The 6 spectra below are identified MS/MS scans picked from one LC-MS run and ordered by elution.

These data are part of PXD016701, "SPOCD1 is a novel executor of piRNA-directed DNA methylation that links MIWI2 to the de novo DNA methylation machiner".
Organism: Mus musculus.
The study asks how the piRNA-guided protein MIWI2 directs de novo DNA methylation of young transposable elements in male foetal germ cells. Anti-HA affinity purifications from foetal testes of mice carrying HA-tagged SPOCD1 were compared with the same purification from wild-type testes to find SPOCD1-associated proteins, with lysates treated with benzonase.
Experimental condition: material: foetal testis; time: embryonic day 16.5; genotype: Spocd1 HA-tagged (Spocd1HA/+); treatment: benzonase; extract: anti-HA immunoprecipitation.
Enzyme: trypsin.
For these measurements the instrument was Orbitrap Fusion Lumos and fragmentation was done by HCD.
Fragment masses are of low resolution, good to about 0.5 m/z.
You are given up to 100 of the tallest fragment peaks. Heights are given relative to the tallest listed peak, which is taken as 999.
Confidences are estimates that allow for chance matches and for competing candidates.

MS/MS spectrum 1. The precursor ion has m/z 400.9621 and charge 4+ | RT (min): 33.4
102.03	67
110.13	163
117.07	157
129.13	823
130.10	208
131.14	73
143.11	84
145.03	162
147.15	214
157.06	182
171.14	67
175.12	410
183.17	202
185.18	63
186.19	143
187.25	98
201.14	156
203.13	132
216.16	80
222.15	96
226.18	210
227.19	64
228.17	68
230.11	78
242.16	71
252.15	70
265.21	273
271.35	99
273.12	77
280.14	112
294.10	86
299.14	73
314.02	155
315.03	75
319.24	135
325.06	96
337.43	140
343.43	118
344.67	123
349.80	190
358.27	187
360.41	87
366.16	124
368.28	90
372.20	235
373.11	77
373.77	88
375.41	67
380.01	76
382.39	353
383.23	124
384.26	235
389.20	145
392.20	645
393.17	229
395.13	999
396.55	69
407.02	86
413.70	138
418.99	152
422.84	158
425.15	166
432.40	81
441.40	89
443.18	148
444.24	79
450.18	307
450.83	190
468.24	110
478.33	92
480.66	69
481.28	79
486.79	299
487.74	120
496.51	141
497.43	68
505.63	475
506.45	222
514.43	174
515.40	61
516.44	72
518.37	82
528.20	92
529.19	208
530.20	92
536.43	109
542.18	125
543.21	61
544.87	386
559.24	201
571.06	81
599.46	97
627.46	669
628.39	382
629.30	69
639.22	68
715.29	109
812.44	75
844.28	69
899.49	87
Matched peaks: 147.15 y1 +K, 372.20 y3 +PK, 627.46 y6 +PSA, 812.44 y8 +GK, 407.02 y8^2, 899.49 y9 +S, 450.18 y9^2, 514.43 y10^2 +Q, 599.46 y12^2 +GL, 145.03 b2 +GS, 395.13 b9^2, 536.43 b12^2 +GKP, 129.13 y1-18, 117.07 a2, 443.18 y4 or b6-18, 571.06 y11^2 or b13-18^2, 373.11 y3 13C
Candidate sequences:
- GSSDGGLQSGKPSAPKK (prob. 99%)
Calculated monoisotopic mass: 1599.8216 Da | Explained intensity: 28% | Precursor neutral mass: 1599.819 Da

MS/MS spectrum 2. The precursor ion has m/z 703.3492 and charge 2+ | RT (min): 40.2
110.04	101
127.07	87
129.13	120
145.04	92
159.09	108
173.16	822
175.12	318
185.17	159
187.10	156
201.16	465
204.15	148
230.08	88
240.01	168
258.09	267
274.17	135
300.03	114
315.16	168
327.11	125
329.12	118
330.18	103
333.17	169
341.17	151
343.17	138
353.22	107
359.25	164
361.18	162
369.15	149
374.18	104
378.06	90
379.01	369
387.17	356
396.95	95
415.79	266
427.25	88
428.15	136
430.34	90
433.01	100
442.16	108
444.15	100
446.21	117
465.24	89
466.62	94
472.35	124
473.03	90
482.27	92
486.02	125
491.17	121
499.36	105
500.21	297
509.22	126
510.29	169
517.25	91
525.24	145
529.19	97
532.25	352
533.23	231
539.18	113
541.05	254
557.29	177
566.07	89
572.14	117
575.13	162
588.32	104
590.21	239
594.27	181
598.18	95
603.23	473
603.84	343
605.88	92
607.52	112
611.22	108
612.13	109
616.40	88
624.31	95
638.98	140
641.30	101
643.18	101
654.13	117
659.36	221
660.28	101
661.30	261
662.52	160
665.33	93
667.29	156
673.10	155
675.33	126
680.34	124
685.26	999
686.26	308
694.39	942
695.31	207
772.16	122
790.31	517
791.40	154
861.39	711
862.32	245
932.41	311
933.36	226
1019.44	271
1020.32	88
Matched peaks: 175.12 y1 +R, 374.18 y3 +AK, 532.25 y5 +GT, 661.30 y6 +E, 790.31 y7 +E, 861.39 y8 +A, 932.41 y9 +A, 1019.44 y10 +S, 603.23 y12^2 +GE, 201.16 b2 +SL, 258.09 b3 +G, 387.17 b4 +E, 240.01 b3-18, 369.15 b4-18, 598.18 b7-18, 173.16 a2, 230.08 a3, 446.21 a5, 517.25 a6, 694.39 prec-18^2, 791.40 y7 13C, 862.32 y8 13C, 933.36 y9 13C, 1020.32 y10 13C
Candidate sequences:
- SLGESAAEEGTAKR (prob. 99%)
Calculated monoisotopic mass: 1404.6845 Da | Explained intensity: 40% | Precursor neutral mass: 1404.684 Da

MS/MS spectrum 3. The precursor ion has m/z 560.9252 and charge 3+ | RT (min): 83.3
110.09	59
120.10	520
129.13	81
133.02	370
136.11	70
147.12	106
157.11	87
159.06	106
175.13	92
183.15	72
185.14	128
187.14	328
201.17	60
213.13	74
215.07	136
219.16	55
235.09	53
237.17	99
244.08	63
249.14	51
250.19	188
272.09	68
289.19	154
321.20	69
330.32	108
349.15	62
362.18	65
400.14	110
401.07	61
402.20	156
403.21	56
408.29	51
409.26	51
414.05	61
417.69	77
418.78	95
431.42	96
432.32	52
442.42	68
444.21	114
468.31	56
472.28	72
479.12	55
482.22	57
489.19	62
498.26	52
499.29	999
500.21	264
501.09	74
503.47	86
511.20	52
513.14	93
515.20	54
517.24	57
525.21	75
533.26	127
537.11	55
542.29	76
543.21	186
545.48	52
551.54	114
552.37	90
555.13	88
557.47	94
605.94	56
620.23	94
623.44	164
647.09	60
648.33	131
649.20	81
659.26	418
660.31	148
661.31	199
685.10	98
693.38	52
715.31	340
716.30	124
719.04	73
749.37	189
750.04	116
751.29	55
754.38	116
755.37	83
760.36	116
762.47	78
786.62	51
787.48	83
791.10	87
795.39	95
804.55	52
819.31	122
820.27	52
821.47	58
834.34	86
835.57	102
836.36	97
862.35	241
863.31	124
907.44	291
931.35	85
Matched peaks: 175.13 y1 +R, 289.19 y3 +GG, 402.20 y4 +L, 499.29 y5 +P, 250.19 y5^2, 659.26 y6 +C[Carbamidomethyl], 330.32 y6^2, 819.31 y7 +C[Carbamidomethyl], 237.17 b2 +VH, 400.14 b3 +Y, 513.14 b4 +L, 715.31 b6 +SD, 862.35 b7 +F, 157.11 y1-18, 215.07 y2-17, 272.09 y3-17, 482.22 y5-17, 219.16 b2-18, 555.13 prec-18^3, 110.09 Imm-H, 120.10 Imm-F, 136.11 Imm-Y, 403.21 y4 13C, 500.21 y5 13C, 660.31 y6 13C, 716.30 b6 13C, 820.27 y7 13C, 863.31 b7 13C
Candidate sequences:
- VHYLSDFC[Carbamidomethyl]C[Carbamidomethyl]PLGGR (prob. 99%)
Calculated monoisotopic mass: 1679.7548 Da | Explained intensity: 43% | Precursor neutral mass: 1679.754 Da

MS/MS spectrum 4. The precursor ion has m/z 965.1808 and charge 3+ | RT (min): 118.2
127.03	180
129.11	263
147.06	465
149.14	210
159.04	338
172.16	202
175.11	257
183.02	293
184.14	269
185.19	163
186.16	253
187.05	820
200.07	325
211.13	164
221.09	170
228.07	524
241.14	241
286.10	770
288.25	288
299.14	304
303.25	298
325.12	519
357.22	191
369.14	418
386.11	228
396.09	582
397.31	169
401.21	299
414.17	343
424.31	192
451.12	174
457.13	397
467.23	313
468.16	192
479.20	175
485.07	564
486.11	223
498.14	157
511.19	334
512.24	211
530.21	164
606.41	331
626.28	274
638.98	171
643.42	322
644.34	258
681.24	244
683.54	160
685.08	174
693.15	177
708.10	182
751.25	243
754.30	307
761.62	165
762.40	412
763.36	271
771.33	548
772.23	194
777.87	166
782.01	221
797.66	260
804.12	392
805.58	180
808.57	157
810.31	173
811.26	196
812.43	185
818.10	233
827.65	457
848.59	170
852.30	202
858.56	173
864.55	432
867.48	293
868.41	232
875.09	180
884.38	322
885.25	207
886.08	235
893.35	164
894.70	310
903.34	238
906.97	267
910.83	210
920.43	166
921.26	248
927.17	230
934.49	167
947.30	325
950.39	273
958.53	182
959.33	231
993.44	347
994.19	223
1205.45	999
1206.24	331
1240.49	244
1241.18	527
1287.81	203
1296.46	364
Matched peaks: 175.11 y1 +R, 288.25 y2 +L, 401.21 y3 +I, 530.21 y4 +E, 643.42 y5 +L, 884.38 y7 +QI, 893.35 y15^2, 993.44 y17^2 +SL, 1205.45 y21^2, 804.12 y21^3, 903.34 y24^3 +VQA, 187.05 b2 +DA, 286.10 b3 +V, 414.17 b4 +Q, 485.07 b5 +A, 867.48 y7-17, 467.23 b5-18, 159.04 a2, 827.65 y22^3 or y14-18^2, 959.33 prec-18^3, 486.11 b5 13C, 885.25 y7 13C
Candidate sequences:
- DAVQAPLNVSLNEEGKSQEQILEILR (prob. 98%)
Calculated monoisotopic mass: 2892.5193 Da | Explained intensity: 29% | Precursor neutral mass: 2892.521 Da

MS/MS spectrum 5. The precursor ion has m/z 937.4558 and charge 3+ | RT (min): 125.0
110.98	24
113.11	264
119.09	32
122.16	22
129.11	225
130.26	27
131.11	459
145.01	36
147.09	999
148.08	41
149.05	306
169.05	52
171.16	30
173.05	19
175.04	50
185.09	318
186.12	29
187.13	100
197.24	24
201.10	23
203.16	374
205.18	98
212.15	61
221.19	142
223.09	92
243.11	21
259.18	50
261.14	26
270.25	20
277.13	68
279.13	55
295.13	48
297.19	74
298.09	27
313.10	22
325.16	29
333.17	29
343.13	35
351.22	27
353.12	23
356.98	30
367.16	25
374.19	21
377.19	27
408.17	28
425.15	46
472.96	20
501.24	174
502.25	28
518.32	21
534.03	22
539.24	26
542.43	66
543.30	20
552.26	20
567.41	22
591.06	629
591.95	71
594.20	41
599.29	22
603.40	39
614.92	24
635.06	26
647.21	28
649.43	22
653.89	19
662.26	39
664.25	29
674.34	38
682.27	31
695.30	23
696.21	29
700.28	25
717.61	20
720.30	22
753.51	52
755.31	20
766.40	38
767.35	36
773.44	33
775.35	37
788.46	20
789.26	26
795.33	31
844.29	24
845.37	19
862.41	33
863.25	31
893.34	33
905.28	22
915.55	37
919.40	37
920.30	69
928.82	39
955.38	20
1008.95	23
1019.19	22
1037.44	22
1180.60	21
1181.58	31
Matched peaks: 147.09 y1 +K, 377.19 y3 +TE, 591.06 y5 +TL, 662.26 y6 +A, 775.35 y7 +L, 567.41 b6, 795.33 b8 +DI, 955.38 b9 +C[Carbamidomethyl], 1181.58 b11-18, 129.11 b2 or y1-18, 591.95 y5 13C
Candidate sequences:
- AGEPVLDIC[Carbamidomethyl]PFETNQNSYLATLTEK (prob. 90%)
Calculated monoisotopic mass: 2809.3480 Da | Explained intensity: 31% | Precursor neutral mass: 2809.346 Da

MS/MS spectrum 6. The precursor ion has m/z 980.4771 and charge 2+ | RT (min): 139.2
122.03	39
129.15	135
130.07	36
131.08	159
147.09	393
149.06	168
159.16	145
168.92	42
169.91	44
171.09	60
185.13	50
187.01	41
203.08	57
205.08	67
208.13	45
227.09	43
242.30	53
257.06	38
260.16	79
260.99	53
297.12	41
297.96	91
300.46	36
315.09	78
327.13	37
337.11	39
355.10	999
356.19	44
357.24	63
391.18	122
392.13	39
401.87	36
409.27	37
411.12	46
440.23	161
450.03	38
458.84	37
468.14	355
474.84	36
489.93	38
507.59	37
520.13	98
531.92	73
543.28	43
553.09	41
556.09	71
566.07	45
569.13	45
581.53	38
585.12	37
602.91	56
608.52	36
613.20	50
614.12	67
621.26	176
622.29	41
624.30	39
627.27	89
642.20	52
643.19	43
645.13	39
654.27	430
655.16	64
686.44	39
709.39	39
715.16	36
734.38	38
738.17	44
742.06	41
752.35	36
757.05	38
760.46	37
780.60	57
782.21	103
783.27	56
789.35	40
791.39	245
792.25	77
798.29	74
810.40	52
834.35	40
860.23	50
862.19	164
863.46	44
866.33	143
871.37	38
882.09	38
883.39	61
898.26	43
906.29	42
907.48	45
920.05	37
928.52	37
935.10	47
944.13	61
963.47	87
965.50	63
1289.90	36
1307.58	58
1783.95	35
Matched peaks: 147.09 y1 +K, 260.16 y2 +L, 391.18 y3 +M, 520.13 y4 +E, 621.26 y5 +T, 734.38 y6 +L, 791.39 y7 +G, 963.47 y9 +TA, 227.09 b2 +[Gln->pyro-Glu]-QD, 355.10 b3 +Q, 468.14 b4 +L, 654.27 b5 +W, 782.21 b6 +Q, 129.15 y1-18, 337.11 b3-18, 327.13 a3, 440.23 a4, 159.16 Imm-W, 356.19 b3 13C, 392.13 y3 13C, 622.29 y5 13C, 655.16 b5 13C, 783.27 b6 13C, 792.25 y7 13C
Candidate sequences:
- [Gln->pyro-Glu]-QDQLWQQSTAGLTEMLK (prob. 99%)
Calculated monoisotopic mass: 1958.9408 Da | Explained intensity: 50% | Precursor neutral mass: 1958.940 Da